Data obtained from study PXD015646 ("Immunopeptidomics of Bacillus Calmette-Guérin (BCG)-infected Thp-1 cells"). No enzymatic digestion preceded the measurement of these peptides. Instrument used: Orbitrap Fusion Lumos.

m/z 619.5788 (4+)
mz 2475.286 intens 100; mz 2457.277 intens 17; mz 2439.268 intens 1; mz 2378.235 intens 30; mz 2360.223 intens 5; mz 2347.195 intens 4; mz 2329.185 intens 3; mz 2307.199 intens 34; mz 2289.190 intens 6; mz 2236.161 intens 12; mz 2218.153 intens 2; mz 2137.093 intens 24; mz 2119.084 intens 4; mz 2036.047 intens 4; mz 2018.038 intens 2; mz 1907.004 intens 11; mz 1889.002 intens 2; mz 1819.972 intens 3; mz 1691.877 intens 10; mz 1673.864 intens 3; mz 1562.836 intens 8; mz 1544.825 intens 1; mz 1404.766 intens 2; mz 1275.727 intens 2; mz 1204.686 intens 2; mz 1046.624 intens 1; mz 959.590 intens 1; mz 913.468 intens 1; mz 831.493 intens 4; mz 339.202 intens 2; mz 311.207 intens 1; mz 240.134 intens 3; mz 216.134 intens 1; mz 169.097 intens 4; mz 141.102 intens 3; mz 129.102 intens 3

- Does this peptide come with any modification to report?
  No.

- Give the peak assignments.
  {"831.49": "y7", "959.59": "y8 +K", "1046.62": "y9 +S", "1204.69": "y11 +SA", "1275.73": "y12 +A", "1404.77": "y13 +E", "1562.84": "y15 +GT", "1691.88": "y16 +E", "1819.97": "y17 +K", "1907.00": "y18 +S", "2036.05": "y19 +E", "2137.09": "y20 +T", "2236.16": "y21 +V", "2307.20": "y22 +A", "2378.24": "y23 +A", "169.10": "b2 +PA", "240.13": "b3 +A", "339.20": "b4 +V", "913.47": "b9", "2329.19": "b23", "129.10": "y1-H2O", "1544.83": "y15-H2O", "1673.86": "y16-H2O", "1889.00": "y18-H2O", "2018.04": "y19-H2O", "2119.08": "y20-H2O", "2218.15": "y21-H2O", "2289.19": "y22-H2O", "2360.22": "y23-H2O", "141.10": "a2", "311.21": "a4", "2475.29": "parent", "216.13": "int. SK"}

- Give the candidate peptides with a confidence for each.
  1. PAAVTESKEGTEASASKGLEKKEK [0.99]

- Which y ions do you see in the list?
  y7, y8, y9, y11, y12, y13, y15, y16, y17, y18, y19, y20, y21, y22 and y23.

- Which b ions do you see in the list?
  b2, b3, b4, b9 and b23.

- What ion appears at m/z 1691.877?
  The peak at m/z 1691.877 comes from y16, that is, the last 16 residues (EGTEASASKGLEKKEK), charge 1+.